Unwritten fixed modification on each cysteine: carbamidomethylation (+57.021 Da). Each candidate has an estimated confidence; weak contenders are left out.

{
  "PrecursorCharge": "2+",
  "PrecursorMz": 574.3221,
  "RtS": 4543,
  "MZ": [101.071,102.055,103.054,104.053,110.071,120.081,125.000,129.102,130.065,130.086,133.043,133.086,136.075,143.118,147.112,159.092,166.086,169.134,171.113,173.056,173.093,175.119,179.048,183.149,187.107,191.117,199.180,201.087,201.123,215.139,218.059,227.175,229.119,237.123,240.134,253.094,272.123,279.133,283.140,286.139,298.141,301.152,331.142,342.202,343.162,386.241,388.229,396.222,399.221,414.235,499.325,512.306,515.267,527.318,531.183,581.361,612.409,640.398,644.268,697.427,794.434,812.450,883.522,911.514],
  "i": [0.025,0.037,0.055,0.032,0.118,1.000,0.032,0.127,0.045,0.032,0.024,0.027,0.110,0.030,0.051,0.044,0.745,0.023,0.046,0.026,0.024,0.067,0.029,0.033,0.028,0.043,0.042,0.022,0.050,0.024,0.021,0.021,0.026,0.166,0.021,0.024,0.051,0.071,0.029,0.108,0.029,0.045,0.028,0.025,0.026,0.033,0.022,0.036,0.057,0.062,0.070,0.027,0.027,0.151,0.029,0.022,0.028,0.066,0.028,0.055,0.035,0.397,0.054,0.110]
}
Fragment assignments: immonium F (120.081), LG-CO internal (143.118), y1 (166.086), LG internal (171.113), GD internal (173.056), LL-CO internal (199.180), DL-CO internal (201.123), LL internal (227.175), DL internal (229.119), y2 (237.123), GDV internal (272.123), b3-H2O (283.140), GDL internal (286.139), b3 (301.152), DLL internal (342.202), GDVA internal (343.162), a4 (386.241), b4-H2O (396.222), GDLL internal (399.221), b4 (414.235), a5 (499.325), b5 (527.318), a6 (612.409), b6 (640.398), b7 (697.427), b8-H2O (794.434), b8 (812.450), a9 (883.522), b9 (911.514)
Peptide call: KGDLLLGDVAF
ID confidence: very high
Not ruled out: n/a
PTMs: none
Elemental formula: C53H86N12O16
Calculated monoisotopic mass: 1146.6285 Da
Precursor error: +1.0 ppm
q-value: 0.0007
Precursor neutral mass: 1146.630 Da
Cleavage: one end was not made by the enzyme
Stretches of unproven order: K1-D3

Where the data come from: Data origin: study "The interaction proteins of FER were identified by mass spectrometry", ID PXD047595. Sampled organism(s): Arabidopsis thaliana. Conditions of this sample: genotype: FER-GFP transgenic; treatment: FER-GFP pull-down. The sample was digested using trypsin. Data were collected with HCD fragmentation on Q Exactive Plus.